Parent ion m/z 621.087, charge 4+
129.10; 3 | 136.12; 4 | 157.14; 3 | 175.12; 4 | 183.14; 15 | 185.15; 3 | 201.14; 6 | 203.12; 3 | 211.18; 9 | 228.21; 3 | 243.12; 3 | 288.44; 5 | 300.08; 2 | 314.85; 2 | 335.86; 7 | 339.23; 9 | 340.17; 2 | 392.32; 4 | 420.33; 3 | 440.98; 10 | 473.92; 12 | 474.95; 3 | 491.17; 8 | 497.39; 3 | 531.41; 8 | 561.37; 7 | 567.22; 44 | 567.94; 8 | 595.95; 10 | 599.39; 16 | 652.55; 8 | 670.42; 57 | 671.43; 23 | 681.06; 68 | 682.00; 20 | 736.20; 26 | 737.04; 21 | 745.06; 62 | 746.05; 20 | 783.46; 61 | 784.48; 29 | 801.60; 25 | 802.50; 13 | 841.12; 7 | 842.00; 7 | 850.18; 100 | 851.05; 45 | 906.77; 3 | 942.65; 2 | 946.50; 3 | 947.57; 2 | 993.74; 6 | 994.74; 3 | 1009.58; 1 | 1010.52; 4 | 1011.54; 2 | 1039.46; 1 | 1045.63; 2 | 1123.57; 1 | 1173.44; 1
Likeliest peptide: RLETVALPLQGLEDLAADRMNR
Est. probability: 99%
Formula: C105H181N33O34S
Theoretical neutral mass: 2480.3169 Da
Matched intensity: 71%
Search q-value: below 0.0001
Taxon: Mus musculus
Order not shown by the fragments: R1-V5, G11-L12, L15-R19, M20-N21
Fragment matches: a1 at 129.10, y1-H2O at 157.14, y1 at 175.12, b6++ at 335.86, b7++ at 392.32, y3 at 420.33, b8++ at 440.98, y8++ at 473.92, y9++ at 531.41, y15+++ at 567.22, y10++ at 595.95, b5 at 599.39, b6 at 670.42, b6 M+1 at 671.43, y12++ at 681.06, y13-H2O++ or y13-NH3++ at 736.20, y13++ at 745.06, b7 at 783.46, b7 M+1 at 784.48, y14++ at 801.60, y15-H2O++ at 841.12, y15++ at 850.18, y16++ at 906.77, y8 at 946.50, y8 M+1 at 947.57, b9 at 993.74, b9 M+1 at 994.74

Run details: The specimen is from Mus musculus. Sample details: strain: TX1072 female embryonic stem cell line or derived clone; material: embryonic stem cell nuclear extract; extract: anti-FLAG immunoprecipitation, on-bead digest. The peptides come from proteins digested with trypsin. Fragmentation by HCD; spectra measured on Orbitrap Fusion. MS2 resolution: low (0.5 m/z tolerance).